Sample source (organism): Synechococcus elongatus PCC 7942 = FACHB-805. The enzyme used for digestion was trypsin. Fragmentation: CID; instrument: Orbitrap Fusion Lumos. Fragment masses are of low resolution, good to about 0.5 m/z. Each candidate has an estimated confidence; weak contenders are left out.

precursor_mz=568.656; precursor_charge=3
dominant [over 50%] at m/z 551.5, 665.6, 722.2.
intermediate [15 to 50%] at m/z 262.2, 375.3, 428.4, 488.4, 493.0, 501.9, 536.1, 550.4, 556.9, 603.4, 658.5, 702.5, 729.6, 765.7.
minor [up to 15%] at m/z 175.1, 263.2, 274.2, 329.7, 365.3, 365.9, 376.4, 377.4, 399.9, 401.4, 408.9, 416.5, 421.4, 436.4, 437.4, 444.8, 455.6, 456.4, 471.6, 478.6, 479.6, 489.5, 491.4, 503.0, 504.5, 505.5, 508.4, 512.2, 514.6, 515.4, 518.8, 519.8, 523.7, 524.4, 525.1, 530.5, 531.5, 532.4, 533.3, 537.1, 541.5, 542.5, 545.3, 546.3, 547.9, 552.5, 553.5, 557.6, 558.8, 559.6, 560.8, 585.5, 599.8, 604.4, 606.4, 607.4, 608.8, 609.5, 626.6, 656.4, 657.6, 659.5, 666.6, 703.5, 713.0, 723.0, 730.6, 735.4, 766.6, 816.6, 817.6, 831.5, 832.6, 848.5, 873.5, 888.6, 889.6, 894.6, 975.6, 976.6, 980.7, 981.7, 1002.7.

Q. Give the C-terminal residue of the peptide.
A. Arginine (R)

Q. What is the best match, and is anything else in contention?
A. (+229.16)-FPALASGEVDLLSR 99%

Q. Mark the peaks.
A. {"y1+": 175.1, "y2+": 262.2, "y3+": 375.3, "y3+ M+1": 376.4, "b1+": 377.4, "b6++": 408.9, "b7-H2O++": 428.4, "b2-H2O+": 456.4, "y4+": 488.4, "y4+ M+1": 489.5, "b8-H2O++": 493.0, "b8++": 501.9, "b3+": 545.3, "b3+ M+1": 546.3, "b9++": 551.5, "y5-H2O+": 585.5, "y5+": 603.4, "y5+ M+1": 604.4, "b10++": 608.8, "b4+": 658.5, "b4+ M+1": 659.5, "b11++": 665.6, "y6+": 702.5, "y6+ M+1": 703.5, "b12++": 722.2, "b5+": 729.6, "b5+ M+1": 730.6, "b13++": 765.7, "b6+": 816.6, "b6+ M+1": 817.6, "y7+": 831.5, "y7+ M+1": 832.6, "y8+": 888.6, "y8+ M+1": 889.6, "y9+": 975.6, "y9+ M+1": 976.6, "b8+": 1002.7}

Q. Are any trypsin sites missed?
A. Zero.

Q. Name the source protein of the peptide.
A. Extracellular solute-binding protein, family 3 (Synpcc7942_0246, Q31RP1), residues 107 to 120.